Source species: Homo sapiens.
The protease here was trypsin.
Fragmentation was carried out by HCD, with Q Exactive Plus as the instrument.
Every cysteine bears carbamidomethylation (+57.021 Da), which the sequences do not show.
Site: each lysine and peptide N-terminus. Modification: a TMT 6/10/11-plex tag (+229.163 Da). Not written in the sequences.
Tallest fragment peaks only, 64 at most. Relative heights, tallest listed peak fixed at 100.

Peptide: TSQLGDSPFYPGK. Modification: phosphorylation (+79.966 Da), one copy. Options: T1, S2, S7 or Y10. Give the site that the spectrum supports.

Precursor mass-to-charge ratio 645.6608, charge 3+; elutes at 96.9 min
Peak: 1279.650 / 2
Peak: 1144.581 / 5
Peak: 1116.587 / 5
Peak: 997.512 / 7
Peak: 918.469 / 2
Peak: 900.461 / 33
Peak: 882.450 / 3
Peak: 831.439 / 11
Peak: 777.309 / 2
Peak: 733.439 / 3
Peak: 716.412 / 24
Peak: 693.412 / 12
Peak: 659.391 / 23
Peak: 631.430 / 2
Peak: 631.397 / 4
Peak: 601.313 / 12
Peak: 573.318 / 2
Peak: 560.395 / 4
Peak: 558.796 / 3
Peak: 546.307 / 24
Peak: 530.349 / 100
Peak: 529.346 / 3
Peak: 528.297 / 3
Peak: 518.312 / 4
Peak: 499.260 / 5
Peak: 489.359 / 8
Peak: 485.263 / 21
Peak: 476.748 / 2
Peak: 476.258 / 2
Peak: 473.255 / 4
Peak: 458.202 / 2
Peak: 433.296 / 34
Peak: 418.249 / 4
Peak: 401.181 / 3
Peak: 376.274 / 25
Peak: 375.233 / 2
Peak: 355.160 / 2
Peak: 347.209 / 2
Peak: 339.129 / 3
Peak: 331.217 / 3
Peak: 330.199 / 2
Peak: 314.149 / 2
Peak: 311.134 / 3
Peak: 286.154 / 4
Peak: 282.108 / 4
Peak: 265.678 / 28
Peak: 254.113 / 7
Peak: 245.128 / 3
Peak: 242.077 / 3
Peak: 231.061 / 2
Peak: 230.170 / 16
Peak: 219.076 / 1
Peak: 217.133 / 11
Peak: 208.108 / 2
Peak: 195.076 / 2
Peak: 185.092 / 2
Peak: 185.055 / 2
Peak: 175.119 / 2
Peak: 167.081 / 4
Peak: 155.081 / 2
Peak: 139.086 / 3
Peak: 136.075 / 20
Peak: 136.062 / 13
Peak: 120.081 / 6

Ion(s) y4++ at 347.209 and y4 at 693.412: match for S7, no match for Y10. With the modification on S7 there is a fit to b3 at 546.307, b4 at 659.391 and b5 at 716.412; with it on S2 there is not. The fragment evidence, b3 at 546.307, b4 at 659.391 and b5 at 716.412, agrees with S7 but not with T1. S7 is the modified position, so the peptide reads TSQLGDS(+79.97)PFYPGK.

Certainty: 99%
Labelled peaks:
mz,ion
120.081,F immonium
136.075,Y immonium
155.081,PG internal
217.133,PF-CO internal
230.170,tag ion
245.128,PF internal
265.678,y3++
331.217,b1
347.209,y4++
376.274,y1
418.249,b2
433.296,y2
518.312,a3
528.297,b3-H2O
530.349,y3
546.307,b3
631.397,a4
659.391,b4
693.412,y4
716.412,b5
831.439,b6
900.461,b7-H3PO4
997.512,b8-H3PO4
1144.581,b9-H3PO4